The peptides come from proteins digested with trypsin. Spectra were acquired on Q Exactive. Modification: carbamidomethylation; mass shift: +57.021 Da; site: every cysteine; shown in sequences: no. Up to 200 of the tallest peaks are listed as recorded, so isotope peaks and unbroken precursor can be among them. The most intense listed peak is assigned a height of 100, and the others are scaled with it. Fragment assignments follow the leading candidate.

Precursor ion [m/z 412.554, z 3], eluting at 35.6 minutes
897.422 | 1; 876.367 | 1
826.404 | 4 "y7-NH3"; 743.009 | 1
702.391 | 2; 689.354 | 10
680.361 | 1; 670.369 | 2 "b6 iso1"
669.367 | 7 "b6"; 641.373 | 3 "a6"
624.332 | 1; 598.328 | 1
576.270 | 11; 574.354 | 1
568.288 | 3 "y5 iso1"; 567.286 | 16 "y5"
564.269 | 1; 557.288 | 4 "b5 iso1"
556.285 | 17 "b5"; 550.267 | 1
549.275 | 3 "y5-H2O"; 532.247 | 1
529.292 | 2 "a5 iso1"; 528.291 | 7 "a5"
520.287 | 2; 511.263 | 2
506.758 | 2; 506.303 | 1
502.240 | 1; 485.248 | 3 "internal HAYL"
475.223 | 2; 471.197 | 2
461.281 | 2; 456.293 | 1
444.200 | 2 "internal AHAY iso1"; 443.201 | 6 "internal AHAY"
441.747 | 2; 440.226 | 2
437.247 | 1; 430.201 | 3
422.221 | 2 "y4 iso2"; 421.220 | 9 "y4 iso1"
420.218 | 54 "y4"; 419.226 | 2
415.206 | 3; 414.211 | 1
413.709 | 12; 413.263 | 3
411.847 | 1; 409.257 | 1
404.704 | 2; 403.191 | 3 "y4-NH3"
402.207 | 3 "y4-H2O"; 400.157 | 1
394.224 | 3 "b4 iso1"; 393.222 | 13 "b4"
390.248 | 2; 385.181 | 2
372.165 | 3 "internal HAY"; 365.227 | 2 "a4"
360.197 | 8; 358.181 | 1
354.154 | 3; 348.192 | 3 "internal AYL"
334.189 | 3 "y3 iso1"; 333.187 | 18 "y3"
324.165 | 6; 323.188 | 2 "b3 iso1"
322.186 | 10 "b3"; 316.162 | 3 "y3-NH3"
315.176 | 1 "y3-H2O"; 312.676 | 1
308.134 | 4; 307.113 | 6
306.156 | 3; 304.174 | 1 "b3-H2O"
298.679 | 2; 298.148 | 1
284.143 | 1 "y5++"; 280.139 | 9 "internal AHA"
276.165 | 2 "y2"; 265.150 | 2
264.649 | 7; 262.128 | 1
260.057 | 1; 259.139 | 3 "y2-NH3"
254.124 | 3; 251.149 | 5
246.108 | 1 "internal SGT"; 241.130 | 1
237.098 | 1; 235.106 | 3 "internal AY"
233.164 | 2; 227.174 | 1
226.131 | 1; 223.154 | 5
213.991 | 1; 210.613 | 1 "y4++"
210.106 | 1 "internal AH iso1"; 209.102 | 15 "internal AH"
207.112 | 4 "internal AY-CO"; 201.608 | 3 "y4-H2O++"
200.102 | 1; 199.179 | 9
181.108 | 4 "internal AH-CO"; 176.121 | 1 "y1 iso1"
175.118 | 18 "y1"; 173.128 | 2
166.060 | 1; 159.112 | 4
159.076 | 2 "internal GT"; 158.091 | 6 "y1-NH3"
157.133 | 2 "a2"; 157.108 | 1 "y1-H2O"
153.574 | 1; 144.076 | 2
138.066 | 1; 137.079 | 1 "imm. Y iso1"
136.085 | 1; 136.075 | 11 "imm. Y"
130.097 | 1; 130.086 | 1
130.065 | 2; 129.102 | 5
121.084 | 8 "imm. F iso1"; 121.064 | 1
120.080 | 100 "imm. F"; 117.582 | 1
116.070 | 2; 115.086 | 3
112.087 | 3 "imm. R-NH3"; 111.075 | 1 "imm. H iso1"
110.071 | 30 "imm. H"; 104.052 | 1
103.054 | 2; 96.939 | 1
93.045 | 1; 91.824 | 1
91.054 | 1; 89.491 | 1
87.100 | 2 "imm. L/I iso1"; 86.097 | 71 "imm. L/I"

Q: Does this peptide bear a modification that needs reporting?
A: None.

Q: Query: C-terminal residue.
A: That is arginine (R).

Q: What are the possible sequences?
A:
1. IAHAYLFSGTR (secure, 99%)

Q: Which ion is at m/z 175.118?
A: The identity of the m/z 175.118 peak is y1: the last residue (R), charge 1+.

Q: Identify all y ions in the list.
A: y1, y2, y3, y4 and y5.

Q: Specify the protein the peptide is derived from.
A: DNA polymerase III subunit gamma/tau (dnaX, A0A0K2G706), residues 37 to 47.